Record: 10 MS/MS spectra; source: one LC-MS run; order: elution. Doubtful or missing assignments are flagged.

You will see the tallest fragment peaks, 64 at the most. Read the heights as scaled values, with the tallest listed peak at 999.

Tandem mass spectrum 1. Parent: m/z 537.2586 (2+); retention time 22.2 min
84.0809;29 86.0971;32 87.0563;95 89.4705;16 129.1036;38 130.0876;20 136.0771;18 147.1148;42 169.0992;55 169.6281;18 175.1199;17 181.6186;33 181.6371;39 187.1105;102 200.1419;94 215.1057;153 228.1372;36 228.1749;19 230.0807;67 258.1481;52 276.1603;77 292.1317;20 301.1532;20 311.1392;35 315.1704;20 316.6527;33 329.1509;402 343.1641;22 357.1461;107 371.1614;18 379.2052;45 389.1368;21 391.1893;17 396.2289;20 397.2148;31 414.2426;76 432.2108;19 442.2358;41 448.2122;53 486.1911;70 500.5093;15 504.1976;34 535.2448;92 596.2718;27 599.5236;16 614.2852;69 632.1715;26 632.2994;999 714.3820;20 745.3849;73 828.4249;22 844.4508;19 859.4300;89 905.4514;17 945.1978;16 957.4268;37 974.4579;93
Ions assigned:
84.0809: imm. K-NH3
86.0971: imm. L/I
87.0563: imm. N
129.1036: y1-H2O
130.0876: y1-NH3
147.1148: y1
187.1105: a2
200.1419: int(NL-CO)
215.1057: b2
228.1372: int(NL)
230.0807: int(DN)
258.1481: y2-H2O
276.1603: y2
301.1532: a3
311.1392: b3-H2O
316.6527: y6^2
329.1509: b3
343.1641: int(DNL)
357.1461: int(PSGD)
389.1368: int(SGDE)
391.1893: y3
414.2426: a4
442.2358: b4
448.2122: y4
486.1911: int(PSGDE)
535.2448: y5
614.2852: y6-H2O
632.2994: y6
745.3849: y7
859.4300: y8
957.4268: y9-NH3
974.4579: y9
Hits: {"VDNLPSGDEK": "99%"}

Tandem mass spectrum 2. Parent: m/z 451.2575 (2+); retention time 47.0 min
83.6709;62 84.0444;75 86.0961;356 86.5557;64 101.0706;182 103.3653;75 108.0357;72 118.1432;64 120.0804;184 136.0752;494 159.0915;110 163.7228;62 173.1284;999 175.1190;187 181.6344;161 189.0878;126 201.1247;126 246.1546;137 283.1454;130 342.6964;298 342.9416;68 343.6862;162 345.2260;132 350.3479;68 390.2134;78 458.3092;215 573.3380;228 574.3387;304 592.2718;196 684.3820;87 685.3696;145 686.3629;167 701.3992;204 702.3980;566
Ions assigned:
84.0444: imm. Q-NH3
86.0961: imm. L/I
101.0706: imm. Q
173.1284: a2
175.1190: y1
201.1247: b2
246.1546: y2
345.2260: y3
458.3092: y4
573.3380: y5
701.3992: y6
Hits: {"SLQDIVAR": "99%"}

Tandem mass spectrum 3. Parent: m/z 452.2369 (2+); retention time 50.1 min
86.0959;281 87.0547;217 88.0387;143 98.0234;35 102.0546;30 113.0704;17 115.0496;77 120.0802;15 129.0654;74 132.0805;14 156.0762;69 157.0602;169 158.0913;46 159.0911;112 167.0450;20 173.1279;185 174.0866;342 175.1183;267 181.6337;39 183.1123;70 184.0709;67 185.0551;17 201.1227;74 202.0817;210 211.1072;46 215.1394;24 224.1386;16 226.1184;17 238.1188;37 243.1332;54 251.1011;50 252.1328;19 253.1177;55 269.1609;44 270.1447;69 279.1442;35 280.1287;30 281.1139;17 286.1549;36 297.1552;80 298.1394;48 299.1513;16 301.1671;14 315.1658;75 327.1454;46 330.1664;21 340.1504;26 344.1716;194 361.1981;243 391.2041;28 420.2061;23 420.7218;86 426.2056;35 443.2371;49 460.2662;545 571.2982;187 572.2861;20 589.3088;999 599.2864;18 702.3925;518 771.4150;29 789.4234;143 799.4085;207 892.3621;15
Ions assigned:
86.0959: imm. L/I
87.0547: a1
102.0546: imm. E
158.0913: y1-NH3
159.0911: imm. W
173.1279: int(SL-CO)
174.0866: a2
175.1183: y1
183.1123: int(SL-H2O)
184.0709: b2-H2O
185.0551: b2-NH3
201.1227: int(SL)
202.0817: b2
215.1394: int(LE-CO)
243.1332: int(LE)
286.1549: y4-H2O^2
297.1552: b3-H2O
298.1394: b3-NH3
315.1658: b3
330.1664: int(SLE)
344.1716: y2-NH3
361.1981: y2
460.2662: y3
571.2982: y4-H2O
572.2861: y4-NH3
589.3088: y4
702.3925: y5
771.4150: y6-H2O
789.4234: y6
Hits: {"NSLEVWR": "99%"}

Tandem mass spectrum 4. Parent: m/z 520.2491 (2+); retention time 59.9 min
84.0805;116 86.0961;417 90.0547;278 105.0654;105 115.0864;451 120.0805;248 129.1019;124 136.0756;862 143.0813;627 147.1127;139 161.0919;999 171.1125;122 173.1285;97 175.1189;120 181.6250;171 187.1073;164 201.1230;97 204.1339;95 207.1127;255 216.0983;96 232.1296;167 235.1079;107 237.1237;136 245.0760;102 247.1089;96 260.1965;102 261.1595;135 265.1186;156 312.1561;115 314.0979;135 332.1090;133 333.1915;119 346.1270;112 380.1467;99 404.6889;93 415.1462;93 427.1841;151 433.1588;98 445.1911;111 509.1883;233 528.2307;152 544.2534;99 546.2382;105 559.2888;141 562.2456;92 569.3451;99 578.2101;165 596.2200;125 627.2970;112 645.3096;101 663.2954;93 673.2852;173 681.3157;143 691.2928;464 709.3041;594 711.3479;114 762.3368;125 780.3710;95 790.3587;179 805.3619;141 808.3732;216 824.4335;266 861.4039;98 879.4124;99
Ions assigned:
86.0961: imm. L/I
90.0547: y1
136.0756: imm. Y
143.0813: y2-H2O
161.0919: y2
171.1125: int(VA)
173.1285: int(SL-CO)
201.1230: int(SL)
232.1296: y3
237.1237: a2
245.0760: int(DE)
247.1089: b2-H2O
265.1186: b2
314.0979: int(DES-H2O)
332.1090: int(DES)
346.1270: int(TDE)
380.1467: b3
433.1588: int(TDES)
445.1911: int(DESL)
509.1883: b4
578.2101: b5-H2O
596.2200: b5
691.2928: b6-H2O
709.3041: b6
790.3587: b7-H2O
808.3732: b7
861.4039: b8-H2O
879.4124: b8
Hits: {"YTDESLVAAA": "99%"}

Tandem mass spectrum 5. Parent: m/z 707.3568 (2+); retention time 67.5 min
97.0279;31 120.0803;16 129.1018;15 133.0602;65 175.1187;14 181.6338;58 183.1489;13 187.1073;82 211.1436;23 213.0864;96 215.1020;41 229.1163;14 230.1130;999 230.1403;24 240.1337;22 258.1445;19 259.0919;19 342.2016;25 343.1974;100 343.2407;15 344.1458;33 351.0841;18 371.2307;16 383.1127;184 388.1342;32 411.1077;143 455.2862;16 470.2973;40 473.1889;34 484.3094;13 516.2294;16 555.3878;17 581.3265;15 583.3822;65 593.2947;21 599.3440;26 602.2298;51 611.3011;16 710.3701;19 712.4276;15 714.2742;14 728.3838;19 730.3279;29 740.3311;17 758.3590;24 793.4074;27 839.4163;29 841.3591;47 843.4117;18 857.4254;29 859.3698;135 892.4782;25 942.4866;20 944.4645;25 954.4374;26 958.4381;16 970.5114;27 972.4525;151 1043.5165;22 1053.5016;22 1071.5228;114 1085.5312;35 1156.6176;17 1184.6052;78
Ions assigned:
133.0602: y1
183.1489: int(LP-CO)
187.1073: a2
211.1436: int(LP)
213.0864: y2-NH3
215.1020: b2
229.1163: int(VE)
230.1130: y2
240.1337: int(EK-H2O)
258.1445: int(EK)
259.0919: int(EE)
342.2016: int(EIV)
343.1974: y3
344.1458: b3
371.2307: int(KEI)
388.1342: int(EEE)
455.2862: int(EIVL)
470.2973: int(KEIV)
473.1889: b4
516.2294: int(EEEK)
602.2298: b5
730.3279: b6
841.3591: b7-H2O
859.3698: b7
954.4374: b8-H2O
972.4525: b8
1053.5016: b9-H2O
1071.5228: b9
1156.6176: a10
1184.6052: b10
Hits: {"DVEEEKEIVLPN": "99%"}

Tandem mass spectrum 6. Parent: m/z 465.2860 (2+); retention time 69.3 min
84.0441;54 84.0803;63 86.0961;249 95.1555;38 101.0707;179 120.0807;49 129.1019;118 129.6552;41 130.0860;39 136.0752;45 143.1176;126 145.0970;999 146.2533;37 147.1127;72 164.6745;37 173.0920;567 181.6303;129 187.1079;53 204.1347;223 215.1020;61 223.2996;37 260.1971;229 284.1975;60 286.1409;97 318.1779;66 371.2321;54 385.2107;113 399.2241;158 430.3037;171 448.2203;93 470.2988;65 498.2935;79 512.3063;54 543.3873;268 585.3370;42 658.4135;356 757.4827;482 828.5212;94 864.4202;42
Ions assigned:
84.0803: imm. K-NH3
86.0961: imm. L/I
129.1019: y1-H2O
130.0860: y1-NH3
145.0970: a2
147.1127: y1
173.0920: b2
187.1079: int(VD-CO)
215.1020: int(VD)
260.1971: y2
284.1975: int(IGI)
286.1409: int(AVD)
385.2107: int(VDIG)
399.2241: int(AVDI)
430.3037: y4
543.3873: y5
658.4135: y6
757.4827: y7
828.5212: y8
Hits: {"TAVDIGILK": "99%"}

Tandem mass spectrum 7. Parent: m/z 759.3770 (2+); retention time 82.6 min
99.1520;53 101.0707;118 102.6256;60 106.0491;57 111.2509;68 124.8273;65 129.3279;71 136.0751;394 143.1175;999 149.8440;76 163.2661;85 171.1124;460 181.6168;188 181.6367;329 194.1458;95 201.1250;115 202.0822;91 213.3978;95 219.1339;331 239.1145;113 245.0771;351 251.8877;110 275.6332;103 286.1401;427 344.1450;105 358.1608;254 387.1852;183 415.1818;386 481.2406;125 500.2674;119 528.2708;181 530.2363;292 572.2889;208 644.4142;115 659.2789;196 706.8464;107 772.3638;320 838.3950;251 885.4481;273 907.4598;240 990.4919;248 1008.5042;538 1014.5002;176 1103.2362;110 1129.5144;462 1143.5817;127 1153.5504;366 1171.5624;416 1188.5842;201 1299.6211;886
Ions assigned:
101.0707: imm. Q
106.0491: y1
136.0751: imm. Y
143.1175: a2
171.1124: b2
201.1250: y2-H2O
219.1339: y2
239.1145: int(HT)
245.0771: int(DE)
286.1401: b3
344.1450: int(VDE)
358.1608: int(DEI)
387.1852: a4
415.1818: b4
481.2406: int(IEHT)
500.2674: a5
528.2708: b5
530.2363: int(HTYQ)
706.8464: b12^2
907.4598: b8
990.4919: y8
1008.5042: b9
1153.5504: b10-H2O
1171.5624: b10
1299.6211: b11
Hits: {"AVDEIIEHTYQIS": "99%"}

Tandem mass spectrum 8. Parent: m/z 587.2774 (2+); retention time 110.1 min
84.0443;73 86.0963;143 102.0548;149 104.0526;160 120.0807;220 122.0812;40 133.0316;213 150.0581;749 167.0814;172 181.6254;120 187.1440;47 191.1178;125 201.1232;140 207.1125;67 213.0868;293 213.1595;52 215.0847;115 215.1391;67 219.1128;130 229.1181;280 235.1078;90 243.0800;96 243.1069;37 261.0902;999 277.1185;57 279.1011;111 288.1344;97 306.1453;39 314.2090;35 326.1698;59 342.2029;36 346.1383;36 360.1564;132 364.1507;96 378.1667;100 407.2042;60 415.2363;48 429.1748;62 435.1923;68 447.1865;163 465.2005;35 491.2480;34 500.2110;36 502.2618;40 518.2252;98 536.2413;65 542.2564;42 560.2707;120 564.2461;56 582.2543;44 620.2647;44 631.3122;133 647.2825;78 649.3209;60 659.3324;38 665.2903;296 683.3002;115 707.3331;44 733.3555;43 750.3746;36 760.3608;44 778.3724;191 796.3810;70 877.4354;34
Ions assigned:
84.0443: imm. E-H2O
86.0963: imm. L/I
102.0548: imm. E
104.0526: imm. M
120.0807: imm. F
150.0581: y1
187.1440: int(TI-CO)
191.1178: a2
201.1232: int(VE-CO)
207.1125: int(SF-CO)
213.1595: int(IV)
215.1391: int(TI)
219.1128: b2
229.1181: int(VE)
235.1078: int(SF)
261.0902: y2-H2O
277.1185: int(FE)
279.1011: y2
288.1344: b3-H2O
306.1453: b3
314.2090: int(TIV)
342.2029: int(IVE)
346.1383: int(SFE-H2O)
360.1564: y3-H2O
364.1507: int(SFE)
378.1667: y3
465.2005: int(SFET)
491.2480: y4
564.2461: b5-H2O
582.2543: b5
665.2903: b6-H2O
683.3002: b6
778.3724: b7-H2O
796.3810: b7
877.4354: b8-H2O
Hits: {"FASFETIVEM": "99%"}

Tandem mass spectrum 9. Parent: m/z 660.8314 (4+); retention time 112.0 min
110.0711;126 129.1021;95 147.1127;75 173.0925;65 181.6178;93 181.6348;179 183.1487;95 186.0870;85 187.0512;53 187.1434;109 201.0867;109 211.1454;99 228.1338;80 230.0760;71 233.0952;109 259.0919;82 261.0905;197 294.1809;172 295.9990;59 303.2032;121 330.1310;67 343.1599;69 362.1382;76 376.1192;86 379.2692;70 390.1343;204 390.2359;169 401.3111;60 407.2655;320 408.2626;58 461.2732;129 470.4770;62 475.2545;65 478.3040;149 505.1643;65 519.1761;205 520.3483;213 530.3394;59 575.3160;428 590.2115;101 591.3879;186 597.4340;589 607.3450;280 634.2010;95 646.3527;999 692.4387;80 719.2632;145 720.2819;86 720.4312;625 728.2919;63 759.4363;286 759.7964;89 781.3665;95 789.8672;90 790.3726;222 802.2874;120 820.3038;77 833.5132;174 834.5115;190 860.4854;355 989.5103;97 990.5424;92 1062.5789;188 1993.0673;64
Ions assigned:
129.1021: y1-H2O
147.1127: y1
173.0925: int(AE-CO)
183.1487: a2
186.0870: int(AN)
201.0867: int(AE)
211.1454: b2
233.0952: int(ME-CO)
259.0919: int(EE)
261.0905: int(ME)
294.1809: int(PPV)
303.2032: y3
379.2692: a4
390.1343: int(MEE)
390.2359: y4
407.2655: b4
461.2732: y5
478.3040: int(PPVLA)
520.3483: b5
575.3160: y6
591.3879: b6
607.3450: int(PPVLAE)
646.3527: y7
692.4387: a7
720.4312: b7
759.4363: y8
833.5132: b8
834.5115: b8+i
860.4854: y9
Hits: {"IPPVLAELN(deam)DPMEETETIANASGVK with an M+1 precursor": "75%", "IPPVLAELNDPMEETETIANASGVK with an M+2 precursor": "15%"}
A deamidated peptide is hard to tell from a heavier isotope of the unmodified one.

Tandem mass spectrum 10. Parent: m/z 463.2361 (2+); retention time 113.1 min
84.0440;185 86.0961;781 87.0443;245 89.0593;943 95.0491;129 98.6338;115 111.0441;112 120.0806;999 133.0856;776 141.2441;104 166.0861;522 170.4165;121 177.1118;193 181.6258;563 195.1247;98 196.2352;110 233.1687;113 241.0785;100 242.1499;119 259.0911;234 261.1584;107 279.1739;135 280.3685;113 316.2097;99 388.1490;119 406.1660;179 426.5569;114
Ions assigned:
84.0440: imm. E-H2O
86.0961: imm. L/I
120.0806: imm. F
166.0861: y1
241.0785: b2-H2O
242.1499: int(LQ)
259.0911: b2
261.1584: y2-H2O
279.1739: y2
388.1490: b3-H2O
406.1660: b3
Hits: {"EEFLQLF": "90%"}

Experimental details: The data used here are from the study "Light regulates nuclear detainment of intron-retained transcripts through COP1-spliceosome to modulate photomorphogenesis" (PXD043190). The sample was prepared from Arabidopsis thaliana. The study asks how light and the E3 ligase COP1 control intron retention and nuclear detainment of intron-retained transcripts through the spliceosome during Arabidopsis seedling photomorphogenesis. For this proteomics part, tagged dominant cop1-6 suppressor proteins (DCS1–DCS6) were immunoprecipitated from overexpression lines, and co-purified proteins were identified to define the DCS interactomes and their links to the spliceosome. Recorded for this sample: genotype: DCS2 overexpression (YFP tag); treatment: immunoprecipitation bait DCS2 (YFP tag). enzyme=trypsin. Instrument used: Orbitrap Fusion. Fragmentation used: HCD.